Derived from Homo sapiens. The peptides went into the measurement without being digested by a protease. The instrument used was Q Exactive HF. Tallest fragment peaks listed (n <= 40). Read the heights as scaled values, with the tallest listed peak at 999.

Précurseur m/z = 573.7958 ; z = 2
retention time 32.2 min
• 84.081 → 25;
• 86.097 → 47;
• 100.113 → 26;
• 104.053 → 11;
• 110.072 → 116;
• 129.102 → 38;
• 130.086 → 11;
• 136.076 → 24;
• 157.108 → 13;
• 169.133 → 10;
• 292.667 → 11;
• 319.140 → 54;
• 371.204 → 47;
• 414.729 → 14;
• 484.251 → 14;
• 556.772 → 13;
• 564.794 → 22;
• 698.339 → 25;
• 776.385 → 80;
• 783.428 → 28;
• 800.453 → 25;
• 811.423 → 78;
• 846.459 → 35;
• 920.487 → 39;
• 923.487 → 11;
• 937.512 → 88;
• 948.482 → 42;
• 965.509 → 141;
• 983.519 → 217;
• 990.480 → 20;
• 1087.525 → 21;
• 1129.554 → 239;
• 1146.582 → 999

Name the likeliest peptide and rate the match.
{"RVDGRMLHY": "99%"}

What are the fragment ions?
- immonium L/I, 86.097
- immonium M, 104.053
- immonium H, 110.072
- immonium Y, 136.076
- b5^2, 292.667
- y2, 319.140
- b3, 371.204
- b7^2, 414.729
- precursor-H2O^2, 564.794
- b6-NH3, 698.339
- y6, 776.385
- b7-NH3, 811.423
- a8, 937.512
- b8-NH3, 948.482
- b8, 965.509
- y8, 990.480
- precursor, 1146.582

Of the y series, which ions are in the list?
y2, y6 and y8.